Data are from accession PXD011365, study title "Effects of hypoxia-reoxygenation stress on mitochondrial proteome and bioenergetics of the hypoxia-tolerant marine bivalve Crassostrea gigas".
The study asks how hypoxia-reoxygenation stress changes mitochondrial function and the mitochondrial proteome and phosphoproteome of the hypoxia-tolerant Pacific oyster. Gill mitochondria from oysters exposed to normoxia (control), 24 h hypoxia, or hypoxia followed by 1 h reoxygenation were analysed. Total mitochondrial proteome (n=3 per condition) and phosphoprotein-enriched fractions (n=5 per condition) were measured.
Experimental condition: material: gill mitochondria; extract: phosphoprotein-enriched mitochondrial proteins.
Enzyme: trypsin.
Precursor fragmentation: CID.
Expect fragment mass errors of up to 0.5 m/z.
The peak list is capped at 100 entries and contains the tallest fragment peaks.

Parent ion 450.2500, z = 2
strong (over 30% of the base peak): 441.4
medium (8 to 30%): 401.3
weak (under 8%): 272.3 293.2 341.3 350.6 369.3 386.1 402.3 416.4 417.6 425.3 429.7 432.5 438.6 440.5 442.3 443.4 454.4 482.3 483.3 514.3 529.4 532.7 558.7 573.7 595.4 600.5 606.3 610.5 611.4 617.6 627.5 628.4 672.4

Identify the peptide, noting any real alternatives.
QGSLIEPR
Est. probability: 99%

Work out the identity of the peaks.
272.3 y2
401.3 y3
514.3 y4
369.3 b4-NH3
482.3 b5-NH3
611.4 b6-NH3
600.5 a6
441.4 precursor-H2O++
402.3 y3 13C
483.3 b5-NH3 13C

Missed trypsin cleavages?
There are none.

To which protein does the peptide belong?
Delta-1-pyrroline-5-carboxylate synthase (A0A8W8IKS0), residues 160 to 167; it is shared, with other genes numbering 1.

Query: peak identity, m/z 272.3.
The identity of the m/z 272.3 peak is y2: the last 2 residues (PR), charge 1+.

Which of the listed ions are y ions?
y2, y3 and y4.